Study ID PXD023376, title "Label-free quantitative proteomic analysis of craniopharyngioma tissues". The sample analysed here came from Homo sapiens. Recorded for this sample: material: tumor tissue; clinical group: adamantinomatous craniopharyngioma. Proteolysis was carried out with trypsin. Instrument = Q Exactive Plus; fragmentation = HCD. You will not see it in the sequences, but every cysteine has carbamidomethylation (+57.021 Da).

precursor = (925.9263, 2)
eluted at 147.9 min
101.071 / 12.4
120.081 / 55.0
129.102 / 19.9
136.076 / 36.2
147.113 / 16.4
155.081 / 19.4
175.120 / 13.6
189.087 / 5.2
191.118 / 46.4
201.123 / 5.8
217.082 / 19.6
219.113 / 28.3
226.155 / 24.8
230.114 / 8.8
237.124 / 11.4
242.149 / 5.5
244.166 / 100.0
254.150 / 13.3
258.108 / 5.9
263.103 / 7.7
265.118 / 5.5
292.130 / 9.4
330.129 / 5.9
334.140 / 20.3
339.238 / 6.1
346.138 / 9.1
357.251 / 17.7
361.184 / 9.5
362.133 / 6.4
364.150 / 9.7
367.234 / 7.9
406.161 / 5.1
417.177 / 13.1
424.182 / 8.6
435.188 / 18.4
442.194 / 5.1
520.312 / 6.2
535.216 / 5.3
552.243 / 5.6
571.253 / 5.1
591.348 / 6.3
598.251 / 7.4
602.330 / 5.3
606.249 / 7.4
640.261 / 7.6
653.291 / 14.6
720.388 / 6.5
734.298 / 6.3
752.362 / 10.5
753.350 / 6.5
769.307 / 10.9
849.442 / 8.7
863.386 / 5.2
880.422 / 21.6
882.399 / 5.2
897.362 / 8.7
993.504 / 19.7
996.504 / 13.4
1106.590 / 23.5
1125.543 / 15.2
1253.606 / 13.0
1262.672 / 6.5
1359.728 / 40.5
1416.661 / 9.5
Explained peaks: imm Q (101.071), imm F (120.081), y1-18 (129.102), imm Y (136.076), y1 (147.113), int. DT-28 (189.087), a2 (191.118), int. DT (217.082), b2 (219.113), y2-18 (226.155), int. QE-28 (230.114), int. TY-28 (237.124), y2 (244.166), int. QE (258.108), int. FD (263.103), int. TY (265.118), int. YQ (292.130), int. EEA (330.129), b3 (334.140), y3-18 (339.238), int. FDT-18 (346.138), y3 (357.251), int. FDT (364.150), int. EFE (406.161), b4-18 (417.177), b4 (435.188), y4 (520.312), y5 (591.348), b5 (598.251), y6 (720.388), y7 (849.442), y8 (996.504), y9 (1125.543), y10 (1253.606), y11 (1416.661)
Putative peptide: AFDTYQEFEEAYIPK
Est. probability: 0.99
Modifications: none
Monoisotopic mass: 1849.8410 Da
Precursor mass error: -1.6 ppm
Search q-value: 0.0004
Neutral mass: 1849.838 Da
Peptide ends: one end was not made by the enzyme